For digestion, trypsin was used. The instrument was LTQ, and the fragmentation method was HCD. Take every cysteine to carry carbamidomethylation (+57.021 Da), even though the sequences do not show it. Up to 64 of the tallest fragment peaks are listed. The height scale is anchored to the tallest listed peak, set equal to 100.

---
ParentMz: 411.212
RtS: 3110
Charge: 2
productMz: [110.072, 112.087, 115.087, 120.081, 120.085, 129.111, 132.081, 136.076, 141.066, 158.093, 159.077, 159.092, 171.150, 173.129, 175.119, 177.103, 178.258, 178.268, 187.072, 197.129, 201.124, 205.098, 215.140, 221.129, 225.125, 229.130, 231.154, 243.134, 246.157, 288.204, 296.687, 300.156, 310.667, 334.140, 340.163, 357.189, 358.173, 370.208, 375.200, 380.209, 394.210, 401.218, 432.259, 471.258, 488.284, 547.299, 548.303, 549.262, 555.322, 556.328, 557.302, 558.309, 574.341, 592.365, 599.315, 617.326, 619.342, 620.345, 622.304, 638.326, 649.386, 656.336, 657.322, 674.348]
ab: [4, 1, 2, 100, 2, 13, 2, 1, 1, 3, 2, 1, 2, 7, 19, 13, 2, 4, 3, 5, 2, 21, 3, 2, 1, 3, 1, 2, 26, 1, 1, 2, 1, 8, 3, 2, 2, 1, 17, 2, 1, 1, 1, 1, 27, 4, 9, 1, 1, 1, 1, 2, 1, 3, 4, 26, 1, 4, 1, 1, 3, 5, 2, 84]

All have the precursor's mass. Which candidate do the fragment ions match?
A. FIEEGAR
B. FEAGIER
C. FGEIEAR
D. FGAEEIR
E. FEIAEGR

C = FGEIEAR. In terms of matched b and y ions, the counts are 3 for A, 2 for B, 8 for C, 5 for D and 2 for E.

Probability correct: 0.99
Annotated peaks:
imm R-NH3: 112.087
imm F: 120.081
y1-NH3: 158.093
internal GE-CO: 159.077
y1: 175.119
a2: 177.103
internal GE: 187.072
b2: 205.098
internal EI-CO: 215.140
internal EI-H2O: 225.125
y2-NH3: 229.130
internal EI: 243.134
y2: 246.157
internal GEI: 300.156
b3: 334.140
y3-H2O: 357.189
y3-NH3: 358.173
y3: 375.200
y4-NH3: 471.258
y4: 488.284
y5-H2O: 599.315
y5: 617.326
y6-H2O: 656.336
y6-NH3: 657.322
y6: 674.348